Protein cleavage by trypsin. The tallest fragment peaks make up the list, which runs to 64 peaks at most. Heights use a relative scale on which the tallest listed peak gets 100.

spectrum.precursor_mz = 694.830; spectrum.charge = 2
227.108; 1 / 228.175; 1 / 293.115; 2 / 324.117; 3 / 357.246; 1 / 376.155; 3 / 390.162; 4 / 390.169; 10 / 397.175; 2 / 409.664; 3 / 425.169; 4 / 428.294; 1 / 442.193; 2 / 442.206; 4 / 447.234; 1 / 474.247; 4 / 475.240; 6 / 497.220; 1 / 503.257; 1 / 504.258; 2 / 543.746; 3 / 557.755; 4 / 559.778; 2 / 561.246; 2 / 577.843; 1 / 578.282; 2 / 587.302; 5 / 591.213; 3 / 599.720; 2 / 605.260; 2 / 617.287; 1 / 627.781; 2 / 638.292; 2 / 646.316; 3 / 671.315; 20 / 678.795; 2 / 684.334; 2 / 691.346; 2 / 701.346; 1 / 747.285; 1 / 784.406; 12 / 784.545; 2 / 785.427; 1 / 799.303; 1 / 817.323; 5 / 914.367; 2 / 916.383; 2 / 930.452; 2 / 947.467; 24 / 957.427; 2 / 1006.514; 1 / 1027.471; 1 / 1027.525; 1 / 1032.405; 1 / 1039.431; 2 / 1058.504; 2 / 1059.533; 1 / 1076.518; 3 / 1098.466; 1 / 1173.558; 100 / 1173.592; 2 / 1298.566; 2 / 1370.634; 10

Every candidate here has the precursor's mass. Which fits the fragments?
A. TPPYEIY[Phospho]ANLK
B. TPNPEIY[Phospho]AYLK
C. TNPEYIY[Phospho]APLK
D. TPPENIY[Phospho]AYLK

The answer is C, TNPEYIY[Phospho]APLK. b and y ions with a match: 2 for A, 1 for B, 10 for C and 0 for D.

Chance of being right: 0.99
Assignments: 357.246 -> y3, 428.294 -> y4, 671.315 -> y5, 784.406 -> y6, 947.467 -> y7, 1076.518 -> y8, 1173.558 -> y9, 442.193 -> b4, 605.260 -> b5, 1032.405 -> b8, 930.452 -> y7-NH3, 1058.504 -> y8-H2O, 578.282 -> y9-H2O++, 425.169 -> b4-NH3, 293.115 -> internal-EY, 390.169 -> internal-PEY, 817.323 -> internal-PEYIY[Phospho]A